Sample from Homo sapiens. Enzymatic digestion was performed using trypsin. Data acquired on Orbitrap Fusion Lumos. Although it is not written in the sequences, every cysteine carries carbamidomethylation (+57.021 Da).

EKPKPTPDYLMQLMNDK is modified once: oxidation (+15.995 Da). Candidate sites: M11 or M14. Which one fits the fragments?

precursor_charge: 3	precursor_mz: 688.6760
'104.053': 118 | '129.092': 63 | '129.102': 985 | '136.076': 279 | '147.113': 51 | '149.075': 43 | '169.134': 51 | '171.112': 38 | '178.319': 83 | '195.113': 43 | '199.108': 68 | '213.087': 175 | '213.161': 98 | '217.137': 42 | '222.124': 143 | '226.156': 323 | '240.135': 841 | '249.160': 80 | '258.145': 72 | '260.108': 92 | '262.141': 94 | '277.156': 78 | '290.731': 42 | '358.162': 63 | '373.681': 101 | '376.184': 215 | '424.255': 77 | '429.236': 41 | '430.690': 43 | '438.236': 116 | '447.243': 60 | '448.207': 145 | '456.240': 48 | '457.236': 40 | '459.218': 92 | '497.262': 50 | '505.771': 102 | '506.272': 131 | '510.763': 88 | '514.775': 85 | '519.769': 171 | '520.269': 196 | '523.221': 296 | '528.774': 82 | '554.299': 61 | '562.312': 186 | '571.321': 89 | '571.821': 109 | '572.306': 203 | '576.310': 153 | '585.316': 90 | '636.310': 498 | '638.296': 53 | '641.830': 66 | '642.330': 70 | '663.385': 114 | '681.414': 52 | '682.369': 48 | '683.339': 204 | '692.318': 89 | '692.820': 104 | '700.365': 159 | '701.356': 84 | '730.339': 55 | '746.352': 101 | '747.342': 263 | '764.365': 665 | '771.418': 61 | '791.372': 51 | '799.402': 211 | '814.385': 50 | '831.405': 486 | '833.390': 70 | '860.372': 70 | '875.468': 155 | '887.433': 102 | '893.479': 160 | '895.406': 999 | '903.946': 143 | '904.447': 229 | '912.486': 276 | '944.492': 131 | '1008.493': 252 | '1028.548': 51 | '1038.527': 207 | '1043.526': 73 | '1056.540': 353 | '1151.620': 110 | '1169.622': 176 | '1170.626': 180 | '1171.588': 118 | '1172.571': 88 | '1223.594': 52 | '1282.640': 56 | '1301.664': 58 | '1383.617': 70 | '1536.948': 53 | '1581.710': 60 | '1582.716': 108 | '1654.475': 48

M14 carries the modification: EKPKPTPDYLMQLM[Oxidation]NDK. Putting the modification on M14 matches y4 at 523.221, y5 at 636.310 and y6 at 764.365; putting it on M11 does not.

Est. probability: 99%
Matched peaks:
147.113 → y1
262.141 → y2
376.184 → y3
523.221 → y4
636.310 → y5
764.365 → y6
895.406 → y7
448.207 → y7 2+
1008.493 → y8
692.318 → y11 2+
791.372 → y13 2+
903.946 → y15 2+
258.145 → b2
893.479 → b8
447.243 → b8 2+
1056.540 → b9
528.774 → b9 2+
1169.622 → b10
585.316 → b10 2+
771.418 → b13 2+
129.102 → y1-H2O
572.306 → y5-CH4SO
700.365 → y6-CH4SO
746.352 → y6-H2O
747.342 → y6-NH3
373.681 → y6-H2O 2+
831.405 → y7-CH4SO
944.492 → y8-CH4SO
240.135 → b2-H2O
663.385 → b6-H2O
875.468 → b8-H2O
438.236 → b8-H2O 2+
1038.527 → b9-H2O
519.769 → b9-H2O 2+
1151.620 → b10-H2O
576.310 → b10-H2O 2+
641.830 → b11-H2O 2+
642.330 → b11-NH3 2+
1028.548 → a9
171.112 → int PT-CO
199.108 → int PT
213.087 → int PD
226.156 → int KP
249.160 → int YL-CO
260.108 → int MQ
277.156 → int YL
424.255 → int PKPT
104.053 → imm. M
136.076 → imm. Y
520.269 → b9-H2O 2+ iso1
692.820 → y11 2+ iso1
904.447 → y15 2+ iso1
1170.626 → b10 iso1